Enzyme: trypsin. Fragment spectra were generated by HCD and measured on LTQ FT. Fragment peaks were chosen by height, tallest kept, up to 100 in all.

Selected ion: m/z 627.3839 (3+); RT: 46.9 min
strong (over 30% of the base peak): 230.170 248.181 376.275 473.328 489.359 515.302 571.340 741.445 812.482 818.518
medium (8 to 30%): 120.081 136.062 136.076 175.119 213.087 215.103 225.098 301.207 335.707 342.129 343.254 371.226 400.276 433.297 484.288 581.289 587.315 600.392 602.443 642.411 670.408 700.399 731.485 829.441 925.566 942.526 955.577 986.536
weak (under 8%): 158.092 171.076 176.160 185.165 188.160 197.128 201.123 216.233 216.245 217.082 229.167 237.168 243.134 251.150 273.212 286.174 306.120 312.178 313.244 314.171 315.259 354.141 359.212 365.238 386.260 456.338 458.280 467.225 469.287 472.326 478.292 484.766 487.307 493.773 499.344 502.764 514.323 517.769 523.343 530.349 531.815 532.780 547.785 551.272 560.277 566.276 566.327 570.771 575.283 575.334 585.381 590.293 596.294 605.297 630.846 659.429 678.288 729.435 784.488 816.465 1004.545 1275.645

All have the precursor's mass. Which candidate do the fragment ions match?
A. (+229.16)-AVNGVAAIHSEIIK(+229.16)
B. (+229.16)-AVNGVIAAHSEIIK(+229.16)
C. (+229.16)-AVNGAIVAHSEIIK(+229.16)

It's A: (+229.16)-AVNGVAAIHSEIIK(+229.16). Matching b and y ions: 17 for A, 15 for B and 14 for C.

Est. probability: 0.99
Fragment ions: 230.170 tag ion, 376.275 y1+, 812.482 b7+, 741.445 b6+, 818.518 y5+, 489.359 y2+, 571.340 b4+, 670.408 b5+, 925.566 b8+, 602.443 y3+, 731.485 y4+, 642.411 a5+, 955.577 y6+, 301.207 b1+, 400.276 b2+, 469.287 y6-H2O++, 478.292 y6++, 514.323 b3+, 467.225 int IHSE, 273.212 a1+, 531.815 b9++, 354.141 int HSE, 575.334 b10++, 566.327 b10-H2O++, 784.488 a7+, 630.846 b11-H2O++